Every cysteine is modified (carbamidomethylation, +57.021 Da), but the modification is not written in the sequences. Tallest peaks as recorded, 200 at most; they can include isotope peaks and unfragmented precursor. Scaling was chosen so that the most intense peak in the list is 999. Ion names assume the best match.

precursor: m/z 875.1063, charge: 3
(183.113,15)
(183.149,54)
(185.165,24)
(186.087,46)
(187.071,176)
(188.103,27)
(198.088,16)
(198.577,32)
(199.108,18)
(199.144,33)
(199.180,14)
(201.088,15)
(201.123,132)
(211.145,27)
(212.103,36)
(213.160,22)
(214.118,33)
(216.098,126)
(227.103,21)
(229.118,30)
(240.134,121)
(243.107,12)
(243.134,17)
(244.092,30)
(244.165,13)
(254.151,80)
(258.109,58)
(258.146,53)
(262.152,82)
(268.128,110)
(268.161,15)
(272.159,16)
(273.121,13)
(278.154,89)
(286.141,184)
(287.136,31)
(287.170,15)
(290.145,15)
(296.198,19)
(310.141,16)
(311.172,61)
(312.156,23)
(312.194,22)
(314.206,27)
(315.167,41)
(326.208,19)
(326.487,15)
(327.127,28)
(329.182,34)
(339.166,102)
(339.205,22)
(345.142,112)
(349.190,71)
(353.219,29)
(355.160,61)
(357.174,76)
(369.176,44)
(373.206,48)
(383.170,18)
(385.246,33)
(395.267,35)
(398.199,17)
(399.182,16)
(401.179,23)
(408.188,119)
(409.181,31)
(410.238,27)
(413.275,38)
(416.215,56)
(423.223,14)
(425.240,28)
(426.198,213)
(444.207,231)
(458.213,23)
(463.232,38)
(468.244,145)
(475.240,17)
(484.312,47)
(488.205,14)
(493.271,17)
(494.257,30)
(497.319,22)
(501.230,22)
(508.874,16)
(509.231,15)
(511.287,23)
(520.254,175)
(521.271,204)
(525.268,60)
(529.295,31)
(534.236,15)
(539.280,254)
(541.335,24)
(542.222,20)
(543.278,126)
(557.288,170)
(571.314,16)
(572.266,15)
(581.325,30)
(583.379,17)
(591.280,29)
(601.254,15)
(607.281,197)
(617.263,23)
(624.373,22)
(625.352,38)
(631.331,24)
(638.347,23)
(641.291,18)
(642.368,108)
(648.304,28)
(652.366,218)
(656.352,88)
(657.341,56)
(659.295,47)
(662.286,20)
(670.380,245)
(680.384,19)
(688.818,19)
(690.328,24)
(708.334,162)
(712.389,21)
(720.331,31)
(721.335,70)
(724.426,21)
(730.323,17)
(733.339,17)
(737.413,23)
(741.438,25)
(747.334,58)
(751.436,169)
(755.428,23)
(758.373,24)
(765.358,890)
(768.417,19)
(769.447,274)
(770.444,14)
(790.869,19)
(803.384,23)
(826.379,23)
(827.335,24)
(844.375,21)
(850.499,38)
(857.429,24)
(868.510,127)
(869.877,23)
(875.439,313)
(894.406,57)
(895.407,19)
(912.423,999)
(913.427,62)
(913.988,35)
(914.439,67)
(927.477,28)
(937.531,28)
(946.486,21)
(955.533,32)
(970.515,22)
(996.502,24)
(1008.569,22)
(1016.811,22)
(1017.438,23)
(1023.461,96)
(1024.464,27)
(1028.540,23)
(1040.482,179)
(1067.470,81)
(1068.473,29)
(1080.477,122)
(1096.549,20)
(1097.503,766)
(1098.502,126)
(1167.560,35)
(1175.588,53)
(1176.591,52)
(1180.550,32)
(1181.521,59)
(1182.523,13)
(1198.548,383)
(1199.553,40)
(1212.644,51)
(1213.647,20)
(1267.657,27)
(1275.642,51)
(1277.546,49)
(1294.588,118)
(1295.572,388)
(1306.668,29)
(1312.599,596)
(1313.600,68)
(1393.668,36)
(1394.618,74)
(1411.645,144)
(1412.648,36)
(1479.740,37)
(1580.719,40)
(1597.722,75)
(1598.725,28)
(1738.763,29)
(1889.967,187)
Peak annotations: 278.154 is y2, 349.190 is y3, 463.232 is y4, 520.254 is y5, 607.281 is y6, 708.334 is y7, 765.358 is y8, 912.423 is y9, 1040.482 is y10, 1097.503 is y11, 1198.548 is y12, 1312.599 is y13, 1411.645 is y14, 1597.722 is y16, 187.071 is b2, 286.141 is b3, 357.174 is b4, 444.207 is b5, 557.288 is b6, 670.380 is b7, 769.447 is b8, 868.510 is b9, 955.533 is b10, 1212.644 is b13, 690.328 is y7-18, 747.334 is y8-18, 894.406 is y9-18, 1023.461 is y10-17, 1080.477 is y11-17, 1180.550 is y12-18, 1181.521 is y12-17, 1294.588 is y13-18, 1295.572 is y13-17, 1393.668 is y14-18, 1394.618 is y14-17, 1580.719 is y16-17, 826.379 is y17-17^2+, 1738.763 is y18-17, 869.877 is y18-17^2+, 268.128 is b3-18, 339.166 is b4-18, 426.198 is b5-18, 539.280 is b6-18, 652.366 is b7-18, 751.436 is b8-18, 850.499 is b9-18, 937.531 is b10-18, 1008.569 is b11-18, 258.146 is a3, 329.182 is a4, 416.215 is a5, 529.295 is a6, 183.113 is internal-SL-18, 185.165 is internal-IV-28, 186.087 is internal-GQ, 188.103 is internal-NT-28, 198.088 is internal-NT-18, 199.144 is internal-VV, 201.123 is internal-SL, 213.160 is internal-IV, 214.118 is internal-VN, 216.098 is internal-NT, 229.118 is internal-EV, 243.107 is internal-GNA, 254.151 is internal-ASL-18, 258.109 is internal-AGE, 272.159 is internal-ASL, 273.121 is internal-NTG, 287.136 is internal-TGQ, 296.198 is internal-SLI-18, 314.206 is internal-SLI, 315.167 is internal-VNT, 345.142 is internal-SAGE, 385.246 is internal-ASLI, 401.179 is internal-NTGQ, 413.275 is internal-SLIV, 770.444 is b8 iso1, 895.407 is y9-18 iso1, 913.427 is y9 iso1, 1024.464 is y10-17 iso1, 1098.502 is y11 iso1, 1182.523 is y12-17 iso1, 1199.553 is y12 iso1, 1213.647 is b13 iso1, 1313.600 is y13 iso1, 1412.648 is y14 iso1, 1598.725 is y16 iso1
Proposed sequence: EGVASLIVVSAGEVNTGQFGTSGNAMK (99%)
Calculated monoisotopic mass: 2622.2959 Da; Protein match: L-2,4-diaminobutyrate decarboxylase (SMACR_03218, A0A8S9A2H7); Location: 300-326; Species: Sordaria macrospora; Observed mass: 2622.297 Da

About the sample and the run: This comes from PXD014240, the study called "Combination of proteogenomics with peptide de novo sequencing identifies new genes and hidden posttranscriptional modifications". The sample derives from Sordaria macrospora. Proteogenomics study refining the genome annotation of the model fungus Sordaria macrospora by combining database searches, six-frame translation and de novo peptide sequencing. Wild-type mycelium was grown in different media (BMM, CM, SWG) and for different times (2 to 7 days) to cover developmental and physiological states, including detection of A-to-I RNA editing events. Recorded for this sample: strain: R19027 (wild type); genotype: wild type; genome: PRJNA391581; material: mycelium; time: 7 days; medium: BMM liquid medium; method: trypsin digestion, pH 8. Enzyme: trypsin.